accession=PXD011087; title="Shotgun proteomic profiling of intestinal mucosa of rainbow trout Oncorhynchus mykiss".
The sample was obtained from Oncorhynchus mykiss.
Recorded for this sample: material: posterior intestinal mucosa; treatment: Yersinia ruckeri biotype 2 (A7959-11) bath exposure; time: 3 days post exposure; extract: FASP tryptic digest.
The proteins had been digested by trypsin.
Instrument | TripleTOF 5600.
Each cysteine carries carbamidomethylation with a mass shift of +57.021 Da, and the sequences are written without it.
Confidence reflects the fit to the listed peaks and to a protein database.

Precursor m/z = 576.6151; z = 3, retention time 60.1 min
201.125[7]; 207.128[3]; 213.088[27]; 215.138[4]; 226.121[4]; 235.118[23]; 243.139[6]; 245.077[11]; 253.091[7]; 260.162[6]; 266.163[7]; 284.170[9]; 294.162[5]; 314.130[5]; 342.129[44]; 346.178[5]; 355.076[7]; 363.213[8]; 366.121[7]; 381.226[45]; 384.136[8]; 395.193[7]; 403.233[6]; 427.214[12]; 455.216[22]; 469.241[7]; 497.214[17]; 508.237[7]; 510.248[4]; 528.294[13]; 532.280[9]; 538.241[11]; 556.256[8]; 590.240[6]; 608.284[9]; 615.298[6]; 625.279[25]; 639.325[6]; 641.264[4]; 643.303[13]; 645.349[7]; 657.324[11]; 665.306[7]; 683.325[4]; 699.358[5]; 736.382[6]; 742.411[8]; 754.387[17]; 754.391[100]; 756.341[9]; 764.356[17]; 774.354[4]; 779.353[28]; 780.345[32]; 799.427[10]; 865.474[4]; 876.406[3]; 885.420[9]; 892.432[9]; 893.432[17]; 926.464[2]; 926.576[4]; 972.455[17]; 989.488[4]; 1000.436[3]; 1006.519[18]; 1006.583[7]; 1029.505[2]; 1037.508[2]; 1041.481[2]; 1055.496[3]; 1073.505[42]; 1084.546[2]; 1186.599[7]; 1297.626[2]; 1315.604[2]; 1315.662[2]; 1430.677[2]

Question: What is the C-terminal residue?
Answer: Lysine, i.e. K.

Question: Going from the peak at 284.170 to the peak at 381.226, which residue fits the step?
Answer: The peaks are 97.056 apart, matching proline (P) with residue mass 97.053.

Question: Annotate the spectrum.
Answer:
  284.170 y2 +HK
  381.226 y3 +P
  528.294 y4 +F
  657.324 y5 +E
  754.387 y6 +P
  885.420 y7 +M
  972.455 y8 +S
  1073.505 y9 +T
  1186.599 y10 +I
  1430.677 y12 +DE
  764.356 y13^2 +P
  201.125 b2 +SL
  266.163 y2-H2O
  363.213 y3-H2O
  639.325 y5-H2O
  736.382 y6-H2O
  1055.496 y9-H2O
  1297.626 y11-H2O
  395.193 b4-H2O
  342.129 int(PDE)
  455.216 int(LPDE)
  556.256 int(PDEIT)
  608.284 int(PEFPH)

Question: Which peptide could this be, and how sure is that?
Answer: SLPDEITSMPEFPHK
Certainty: 0.99

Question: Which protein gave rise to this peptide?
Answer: exodeoxyribonuclease III (LOC110490648, A0A8C7PKJ5), residues 133 to 147; number of other genes with the same peptide: 1.

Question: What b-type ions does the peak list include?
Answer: b2.

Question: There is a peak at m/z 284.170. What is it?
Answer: Peak m/z 284.170 -> y2: the last 2 residues (HK), charge 1+.